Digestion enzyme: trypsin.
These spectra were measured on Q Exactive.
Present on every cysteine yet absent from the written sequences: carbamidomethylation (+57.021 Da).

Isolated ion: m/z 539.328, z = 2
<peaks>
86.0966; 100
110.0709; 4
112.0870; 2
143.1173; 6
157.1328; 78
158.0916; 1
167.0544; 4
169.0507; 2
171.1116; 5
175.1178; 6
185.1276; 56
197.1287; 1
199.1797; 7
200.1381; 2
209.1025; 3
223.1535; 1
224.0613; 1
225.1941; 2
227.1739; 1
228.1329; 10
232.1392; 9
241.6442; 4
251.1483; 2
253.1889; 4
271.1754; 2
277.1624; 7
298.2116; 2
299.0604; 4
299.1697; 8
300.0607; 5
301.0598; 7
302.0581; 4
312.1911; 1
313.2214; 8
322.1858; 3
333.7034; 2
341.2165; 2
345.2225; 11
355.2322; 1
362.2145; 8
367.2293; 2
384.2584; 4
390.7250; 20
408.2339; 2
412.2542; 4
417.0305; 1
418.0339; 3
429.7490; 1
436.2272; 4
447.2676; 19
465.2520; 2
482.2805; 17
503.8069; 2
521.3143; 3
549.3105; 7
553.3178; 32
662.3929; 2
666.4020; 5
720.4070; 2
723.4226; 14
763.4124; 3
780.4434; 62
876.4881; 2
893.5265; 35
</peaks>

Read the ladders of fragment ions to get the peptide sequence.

Charge 2+ and m/z 539.328 put the neutral mass of the precursor at 1076.641 Da.

Beginning at water plus a proton (19.018), read the y ions from the C-terminus:
y1 175.1178: +156.1000 = R
y2 232.1392: +57.0214 = G
y3 345.2225: +113.0833 = L/I
y4 482.2805: +137.0580 = H
y5 553.3178: +71.0373 = A
y6 666.4020: +113.0842 = L/I
y7 723.4226: +57.0206 = G
y8 780.4434: +57.0208 = G
y9 893.5265: +113.0831 = L/I
The whole peptide (MH+) lies 184.12 above the last y ion, matching a gap, perhaps A + L/I

b series, read from the N-terminus, starting from a proton (1.007):
b2 185.1276: +184.1203 = a gap, perhaps A + L/I
b3 298.2116: +113.0840 = L/I
b4 355.2322: +57.0206 = G
b5 412.2542: +57.0220 = G

Result: [184.1203 Da]LGGLAHLGR, incomplete where a mass is shown. Any L could be I.

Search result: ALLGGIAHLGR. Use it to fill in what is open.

AL accounts for the 184.1203 gap (calc. 184.121).
Its calculated mass is 1076.645 Da, and the precursor gives 1076.641.

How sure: 99%
Marked peaks: imm. L/I (86.0966) | imm. H (110.0709) | imm. R-NH3 (112.0870) | int. LG-CO (143.1173) | a2+ (157.1328) | y1-NH3+ (158.0916) | int. LG (171.1116) | y1+ (175.1178) | b2+ (185.1276) | int. LL-CO (199.1797) | int. AH (209.1025) | int. HL-CO (223.1535) | int. LL (227.1739) | int. LGG (228.1329) | y2+ (232.1392) | int. HL (251.1483) | y5++ (277.1624) | b3+ (298.2116) | int. GGIA (299.1697) | int. IAH (322.1858) | y6++ (333.7034) | int. LLGG (341.2165) | y3+ (345.2225) | b4+ (355.2322) | y7++ (362.2145) | a5+ (384.2584) | y8++ (390.7250) | b5+ (412.2542) | y9++ (447.2676) | y4-NH3+ (465.2520) | y4+ (482.2805) | y10++ (503.8069) | y5+ (553.3178) | y6+ (666.4020) | y7+ (723.4226) | y8-NH3+ (763.4124) | y8+ (780.4434) | y9+ (893.5265)